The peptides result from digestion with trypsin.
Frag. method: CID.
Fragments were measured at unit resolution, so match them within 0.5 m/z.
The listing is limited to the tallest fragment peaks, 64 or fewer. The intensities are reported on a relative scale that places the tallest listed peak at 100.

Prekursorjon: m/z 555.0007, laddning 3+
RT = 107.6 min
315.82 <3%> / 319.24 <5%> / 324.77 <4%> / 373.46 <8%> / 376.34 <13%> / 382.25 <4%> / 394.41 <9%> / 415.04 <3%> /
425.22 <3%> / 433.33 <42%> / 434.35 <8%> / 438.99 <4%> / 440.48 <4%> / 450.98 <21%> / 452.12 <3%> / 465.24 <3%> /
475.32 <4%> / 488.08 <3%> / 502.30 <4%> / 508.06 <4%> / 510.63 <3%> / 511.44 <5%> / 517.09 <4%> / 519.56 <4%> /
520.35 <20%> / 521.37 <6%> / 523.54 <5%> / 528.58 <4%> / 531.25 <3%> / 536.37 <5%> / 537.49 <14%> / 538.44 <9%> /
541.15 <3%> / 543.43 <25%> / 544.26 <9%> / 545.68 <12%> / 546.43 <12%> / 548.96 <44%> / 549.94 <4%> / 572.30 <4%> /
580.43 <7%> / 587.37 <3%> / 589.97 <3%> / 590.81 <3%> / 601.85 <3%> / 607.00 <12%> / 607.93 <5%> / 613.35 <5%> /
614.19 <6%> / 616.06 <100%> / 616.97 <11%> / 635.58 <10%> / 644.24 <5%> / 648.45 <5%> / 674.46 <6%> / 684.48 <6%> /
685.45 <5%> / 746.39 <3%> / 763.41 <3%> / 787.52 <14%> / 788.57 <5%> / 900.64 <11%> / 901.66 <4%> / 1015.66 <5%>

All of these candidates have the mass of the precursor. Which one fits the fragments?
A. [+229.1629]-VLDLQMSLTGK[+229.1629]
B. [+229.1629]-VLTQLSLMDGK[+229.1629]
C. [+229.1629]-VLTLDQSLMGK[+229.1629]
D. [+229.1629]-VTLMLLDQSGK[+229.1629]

Final answer: D, [+229.1629]-VTLMLLDQSGK[+229.1629]. b and y ions with a match: 2 for A, 4 for B, 4 for C and 14 for D.

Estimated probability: 0.99
Fragment annotation: y(1)+ 376.34 | y(2)+ 433.33 | y(3)+ 520.35 | y(4)+ 648.45 | y(5)+ 763.41 | y(5)++ 382.25 | y(6)++ 438.99 | b(3)+ 543.43 | b(4)+ 674.46 | b(5)+ 787.52 | b(5)++ 394.41 | b(6)+ 900.64 | b(6)++ 450.98 | b(7)+ 1015.66 | b(9)++ 616.06 | y(5)-H2O++ 373.46 | b(9)-H2O++ 607.00 | b(10)-H2O++ 635.58 | p-H2O+++ 548.96 | y(2)+ iso1 434.35 | y(3)+ iso1 521.37 | b(3)+ iso1 544.26 | b(5)+ iso1 788.57 | b(6)+ iso1 901.66